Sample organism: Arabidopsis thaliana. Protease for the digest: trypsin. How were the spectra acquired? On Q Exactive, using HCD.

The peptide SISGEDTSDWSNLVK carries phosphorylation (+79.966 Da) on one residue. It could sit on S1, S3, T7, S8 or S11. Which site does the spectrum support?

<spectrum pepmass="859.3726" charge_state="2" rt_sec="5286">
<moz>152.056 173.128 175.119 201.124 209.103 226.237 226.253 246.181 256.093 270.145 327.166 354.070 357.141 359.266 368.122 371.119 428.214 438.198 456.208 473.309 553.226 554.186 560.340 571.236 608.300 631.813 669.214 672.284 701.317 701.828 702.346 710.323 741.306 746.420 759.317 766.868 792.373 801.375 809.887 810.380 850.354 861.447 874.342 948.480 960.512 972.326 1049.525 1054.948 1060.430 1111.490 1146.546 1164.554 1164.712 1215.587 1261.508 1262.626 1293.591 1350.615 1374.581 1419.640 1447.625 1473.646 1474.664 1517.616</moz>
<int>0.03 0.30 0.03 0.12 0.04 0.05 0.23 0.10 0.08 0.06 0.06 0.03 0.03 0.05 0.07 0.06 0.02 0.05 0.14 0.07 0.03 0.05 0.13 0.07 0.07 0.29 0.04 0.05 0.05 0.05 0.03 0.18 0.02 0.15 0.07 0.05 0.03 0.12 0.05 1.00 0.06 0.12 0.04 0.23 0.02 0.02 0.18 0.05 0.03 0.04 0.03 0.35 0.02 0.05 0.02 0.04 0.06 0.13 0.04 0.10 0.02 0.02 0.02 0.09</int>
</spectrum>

When tested against b2 at 201.124 and y13 at 1517.616, the placement at S3 holds and the placement at S1 does not. Looking at y9 at 1049.525, y10 at 1164.554 and y12 at 1350.615, the match is with S3, not with T7. There is a fit between y8 at 948.480, y9 at 1049.525 and y10 at 1164.554 and S3, and none between y8 at 948.480, y9 at 1049.525 and y10 at 1164.554 and S8. The residue carrying it is S3: SIS[Phospho]GEDTSDWSNLVK.

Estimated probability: 0.99
Peak annotations: y2 246.181, y3 359.266, y4 473.309, y5 560.340, y6 746.420, y7 861.447, y8 948.480, y9 1049.525, y10 1164.554, y11 1293.591, y12 1350.615, y13 1517.616, y13 2+ 759.317, b2 201.124, b3 368.122, b5 554.186, b6 669.214, b9 972.326, y10-H2O 1146.546, y13-H3PO4 1419.640, y13-H3PO4 2+ 710.323, y14-H3PO4 2+ 766.868, b3-H3PO4 270.145, b4-H3PO4 327.166, b5-H3PO4 456.208, b6-H3PO4 571.236, b7-H3PO4 672.284, b9-H3PO4 874.342, b10-H3PO4 1060.430, b12-H3PO4 1261.508, b13-H3PO4 1374.581, b14-H3PO4 1473.646, a2 173.128, parent-H3PO4 2+ 810.380, internal S[Phospho]GE 354.070